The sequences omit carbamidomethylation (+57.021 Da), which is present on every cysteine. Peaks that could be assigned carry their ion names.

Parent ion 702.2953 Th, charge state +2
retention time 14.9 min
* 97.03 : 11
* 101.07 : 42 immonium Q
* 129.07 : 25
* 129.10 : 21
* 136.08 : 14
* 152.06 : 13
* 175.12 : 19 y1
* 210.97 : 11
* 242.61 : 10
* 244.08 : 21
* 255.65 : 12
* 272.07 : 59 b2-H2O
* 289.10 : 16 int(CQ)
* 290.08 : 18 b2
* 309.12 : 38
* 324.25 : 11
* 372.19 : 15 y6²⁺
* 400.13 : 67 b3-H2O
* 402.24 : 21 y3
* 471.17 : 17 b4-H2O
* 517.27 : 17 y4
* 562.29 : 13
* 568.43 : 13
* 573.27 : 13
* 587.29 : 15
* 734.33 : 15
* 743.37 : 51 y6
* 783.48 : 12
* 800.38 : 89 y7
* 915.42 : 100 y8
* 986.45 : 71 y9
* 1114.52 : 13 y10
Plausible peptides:
1. ECQAN(deam)GPEDLNR	0.99
Modified residues: deamidation on N5; Molecular formula: C54H86N18O24S; Precursor error: -1.6 ppm; Intensity explained: 69%; Backbone bonds with an ion: 8 of 11; From protein: Destrin (DSTN, P60981); Residues: 134-145; Protein's organism: Homo sapiens; Precursor neutral mass: 1402.576 Da; Residues whose order the peaks leave open: E1-C2, P7-E8, L10-N11

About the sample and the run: The sample derives from Homo sapiens. Conditions of this sample: run type: fraction series; strain: Hep3B; material: cells; health: hepatocellular carcinoma; method: Q Exactive, data-dependent LC-MS/MS; fraction: fraction 6. Fragmentation was done with HCD.